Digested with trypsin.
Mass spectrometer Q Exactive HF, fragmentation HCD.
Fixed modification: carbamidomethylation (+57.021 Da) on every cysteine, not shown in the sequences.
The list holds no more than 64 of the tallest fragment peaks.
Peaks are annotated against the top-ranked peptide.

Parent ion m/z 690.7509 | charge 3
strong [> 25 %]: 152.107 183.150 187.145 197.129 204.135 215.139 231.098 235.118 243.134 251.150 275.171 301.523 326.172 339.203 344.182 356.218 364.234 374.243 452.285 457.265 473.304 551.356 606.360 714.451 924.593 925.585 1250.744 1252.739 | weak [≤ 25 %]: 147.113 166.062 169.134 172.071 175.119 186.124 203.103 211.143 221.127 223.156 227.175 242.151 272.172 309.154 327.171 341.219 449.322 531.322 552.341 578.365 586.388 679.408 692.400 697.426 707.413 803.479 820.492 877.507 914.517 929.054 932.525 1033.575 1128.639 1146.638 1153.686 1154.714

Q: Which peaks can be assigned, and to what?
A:
y1	147.113
y2	204.135
y3	275.171
y4	374.243
y5	473.304
y6	586.388
y7	714.451
y9	924.593
y11	1153.686
y12	1250.744
b2	215.139
b3	344.182
b4	457.265
b7	820.492
b10	1146.638
y2-H2O	186.124
y7-NH3	697.426
b2-H2O	197.129
b3-H2O	326.172
b5-H2O	552.341
b10-H2O	1128.639
a2	187.145
internal-PI-CO	183.150
internal-TE-CO	203.103
internal-PI	211.143
internal-LH-CO	223.156
internal-LL	227.175
internal-TE	231.098
internal-HP	235.118
internal-IQ	242.151
internal-EL	243.134
internal-LH	251.150
internal-QPI	339.203
internal-QIV	341.219
internal-ELL	356.218
internal-LLH	364.234
internal-PIQI	452.285
internal-PIQIV	551.356

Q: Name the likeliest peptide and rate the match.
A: LTELLLHPTQPIQIVVAGK
Est. probability: 99%

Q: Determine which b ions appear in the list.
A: b2, b3, b4, b7 and b10.

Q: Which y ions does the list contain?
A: y1, y2, y3, y4, y5, y6, y7, y9, y11 and y12.

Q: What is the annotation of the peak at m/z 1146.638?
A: The identity of the m/z 1146.638 peak is b10: the first 10 residues (LTELLLHPTQ), charge 1+.